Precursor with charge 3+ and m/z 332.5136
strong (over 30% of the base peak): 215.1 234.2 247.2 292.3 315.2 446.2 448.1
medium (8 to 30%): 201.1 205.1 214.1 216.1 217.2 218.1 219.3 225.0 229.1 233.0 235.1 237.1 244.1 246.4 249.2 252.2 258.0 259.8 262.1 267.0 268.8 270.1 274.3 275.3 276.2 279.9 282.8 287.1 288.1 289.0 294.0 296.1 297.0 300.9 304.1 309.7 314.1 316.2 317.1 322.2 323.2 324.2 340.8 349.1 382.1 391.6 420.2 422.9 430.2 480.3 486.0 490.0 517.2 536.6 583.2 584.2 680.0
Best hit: TITPHEAAR
Certainty: near certain
Theoretical neutral mass: 994.5196 Da
Cleavages seen: 5 of 8
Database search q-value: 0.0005
Protein: Type II methyltransferase M1.BsuMI (ydiO, O34939)
Residues: 379-387
Order not fixed by the main ion series: T3-P4, A7-R9
Fragment assignments: b2+ at 215.1, y5++ at 292.3, y3+ at 317.1, y4+ at 446.2, y8++ at 448.1, y5+ at 583.2, y5+ 13C at 584.2

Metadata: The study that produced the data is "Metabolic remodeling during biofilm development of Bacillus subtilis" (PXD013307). The sample material stems from Bacillus subtilis subsp. subtilis NCIB 3610 = ATCC 6051 = DSM 10. Recorded for this sample: strain: NCIB 3610; material: pellicle biofilm cells; time: 32 h. The proteins underwent trypsin digestion. Note that fragmentation was by HCD. MS2 resolution: low (0.5 m/z tolerance).